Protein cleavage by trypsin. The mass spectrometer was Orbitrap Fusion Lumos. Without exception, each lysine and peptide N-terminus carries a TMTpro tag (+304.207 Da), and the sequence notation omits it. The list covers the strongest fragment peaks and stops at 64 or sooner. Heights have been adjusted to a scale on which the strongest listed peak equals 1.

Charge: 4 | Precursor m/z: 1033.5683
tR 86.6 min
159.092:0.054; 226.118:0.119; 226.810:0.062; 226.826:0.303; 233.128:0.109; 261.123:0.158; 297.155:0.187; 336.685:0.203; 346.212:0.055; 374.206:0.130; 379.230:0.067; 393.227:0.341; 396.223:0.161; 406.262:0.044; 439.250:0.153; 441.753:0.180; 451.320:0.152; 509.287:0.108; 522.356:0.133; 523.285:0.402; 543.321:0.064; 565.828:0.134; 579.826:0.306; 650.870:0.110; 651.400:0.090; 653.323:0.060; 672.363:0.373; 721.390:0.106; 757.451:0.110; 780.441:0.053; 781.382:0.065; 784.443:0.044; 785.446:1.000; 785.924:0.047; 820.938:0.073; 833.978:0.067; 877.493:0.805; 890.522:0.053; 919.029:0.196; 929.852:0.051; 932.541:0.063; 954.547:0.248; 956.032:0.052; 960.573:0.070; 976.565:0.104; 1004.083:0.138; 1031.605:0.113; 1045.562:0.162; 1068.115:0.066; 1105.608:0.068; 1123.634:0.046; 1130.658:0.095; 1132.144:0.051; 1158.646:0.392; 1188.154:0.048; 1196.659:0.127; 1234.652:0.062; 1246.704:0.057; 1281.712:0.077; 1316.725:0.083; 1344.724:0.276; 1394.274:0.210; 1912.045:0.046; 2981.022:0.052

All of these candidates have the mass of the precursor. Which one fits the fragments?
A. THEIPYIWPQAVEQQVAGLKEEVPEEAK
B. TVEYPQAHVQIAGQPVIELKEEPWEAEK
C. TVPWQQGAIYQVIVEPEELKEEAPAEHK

THEIPYIWPQAVEQQVAGLKEEVPEEAK, candidate A.

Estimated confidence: 99%
Ions assigned: 159.09 Imm-W, 226.12 internal PQ, 233.13 internal PY-CO, 261.12 internal PY, 297.16 internal PQA, 336.69 b3++, 374.21 internal IPY, 393.23 b4++, 396.22 internal PQAV, 406.26 b1, 439.25 y5++, 441.75 b5++, 451.32 y1, 522.36 y2, 523.29 b6++, 543.32 b2, 579.83 b7++, 651.40 y3, 653.32 internal PQAVEQ, 672.36 b3, 721.39 b9++, 757.45 a4, 780.44 y4, 785.45 b4, 820.94 b11++, 833.98 y9++, 877.49 y5, 890.52 y10++, 919.03 y11++, 929.85 y20+++, 954.55 y12++, 976.57 y6, 1004.08 y13++, 1045.56 b6, 1068.12 y14++, 1105.61 y7, 1123.63 y15-NH3++, 1130.66 a7, 1132.14 y15++, 1158.65 b7, 1188.15 y16-NH3++, 1196.66 y16++, 1234.65 y8, 1281.71 y18++, 1316.73 a8, 1344.72 b8, 1394.27 y20++